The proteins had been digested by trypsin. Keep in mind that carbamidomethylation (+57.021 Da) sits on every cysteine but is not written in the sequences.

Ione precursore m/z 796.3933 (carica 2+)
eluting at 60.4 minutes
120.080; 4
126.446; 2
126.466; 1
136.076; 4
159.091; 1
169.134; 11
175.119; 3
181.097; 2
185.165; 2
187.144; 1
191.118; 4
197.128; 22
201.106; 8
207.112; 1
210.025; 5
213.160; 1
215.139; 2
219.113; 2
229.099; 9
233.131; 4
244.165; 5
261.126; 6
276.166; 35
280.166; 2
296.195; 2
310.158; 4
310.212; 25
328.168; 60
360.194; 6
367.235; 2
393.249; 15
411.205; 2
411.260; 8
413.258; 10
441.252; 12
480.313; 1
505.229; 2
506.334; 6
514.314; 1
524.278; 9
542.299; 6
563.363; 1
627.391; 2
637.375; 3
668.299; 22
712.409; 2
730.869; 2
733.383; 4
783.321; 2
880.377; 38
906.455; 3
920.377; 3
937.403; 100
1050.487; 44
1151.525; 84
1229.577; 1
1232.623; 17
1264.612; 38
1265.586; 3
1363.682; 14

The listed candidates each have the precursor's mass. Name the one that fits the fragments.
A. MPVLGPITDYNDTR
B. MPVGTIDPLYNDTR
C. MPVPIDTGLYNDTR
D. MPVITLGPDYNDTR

D. b and y ions matched in the spectrum: 12 for A, 9 for B, 9 for C and 17 for D.

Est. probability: 0.99
Ion assignments: 175.12 y1 +R; 276.17 y2 +T; 505.23 y4 +ND; 668.30 y5 +Y; 783.32 y6 +D; 880.38 y7 +P; 937.40 y8 +G; 1050.49 y9 +L; 1151.53 y10 +T; 1264.61 y11 +I; 1363.68 y12 +V; 730.87 y13^2 +P; 229.10 b2 +MP; 328.17 b3 +V; 441.25 b4 +I; 542.30 b5 +T; 712.41 b7 +LG; 920.38 y8-NH3; 310.16 b3-H2O; 637.38 b6-H2O; 201.11 a2; 413.26 a4; 169.13 PV-CO internal; 185.17 VI-CO internal; 187.14 IT-CO internal; 197.13 PV internal; 213.16 VI internal; 215.14 IT internal; 310.21 PVI internal; 411.26 PVIT internal; 136.08 imm(Y)